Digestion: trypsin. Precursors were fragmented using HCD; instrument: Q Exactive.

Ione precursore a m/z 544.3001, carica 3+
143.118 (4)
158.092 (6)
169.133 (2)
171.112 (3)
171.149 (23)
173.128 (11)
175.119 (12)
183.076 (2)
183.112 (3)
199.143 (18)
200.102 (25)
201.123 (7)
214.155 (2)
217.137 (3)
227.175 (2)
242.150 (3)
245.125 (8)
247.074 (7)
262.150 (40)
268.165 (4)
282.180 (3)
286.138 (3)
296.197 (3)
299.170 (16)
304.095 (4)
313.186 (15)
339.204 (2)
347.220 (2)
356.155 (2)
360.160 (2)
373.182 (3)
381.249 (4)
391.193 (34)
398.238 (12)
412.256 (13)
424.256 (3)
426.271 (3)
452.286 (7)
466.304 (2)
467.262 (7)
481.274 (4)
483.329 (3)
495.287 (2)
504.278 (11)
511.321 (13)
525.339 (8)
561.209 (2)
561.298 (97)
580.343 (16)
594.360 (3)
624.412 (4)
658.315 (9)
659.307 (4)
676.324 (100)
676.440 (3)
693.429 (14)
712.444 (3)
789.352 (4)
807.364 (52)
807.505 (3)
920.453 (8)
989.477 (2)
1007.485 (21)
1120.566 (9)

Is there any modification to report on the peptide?
Reportable modification: yes; oxidation on M9.

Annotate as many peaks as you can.
175.12 → y1+ +R
807.36 → y7+
920.45 → y8+ +L
1007.49 → y9+ +S
1120.57 → y10+ +L
199.14 → b2+ +VV
398.24 → b4+ +AQ
511.32 → b5+ +L
624.41 → b6+ +L
158.09 → y1-NH3+
789.35 → y7-H2O+
989.48 → y9-H2O+
693.43 → b7-H2O+
807.51 → b8-NH3+
171.15 → a2+
483.33 → a5+
286.14 → internal-DGL
299.17 → internal-VAQ
313.19 → internal-AQL
412.26 → internal-VAQL
426.27 → internal-AQLL

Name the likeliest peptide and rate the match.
{"VVAQLLSLM[Oxidation]DGLEAR": "near certain"}

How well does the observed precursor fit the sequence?
Referenced to the computed m/z of 544.2993, the error is +1.5 ppm.

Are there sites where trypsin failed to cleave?
Count: 0.

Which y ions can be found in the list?
y1, y7, y8, y9 and y10.

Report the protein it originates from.
ATPase AAA (MMINT_17110, R9TC18, Methanomassiliicoccus intestinalis), residues 300 to 314.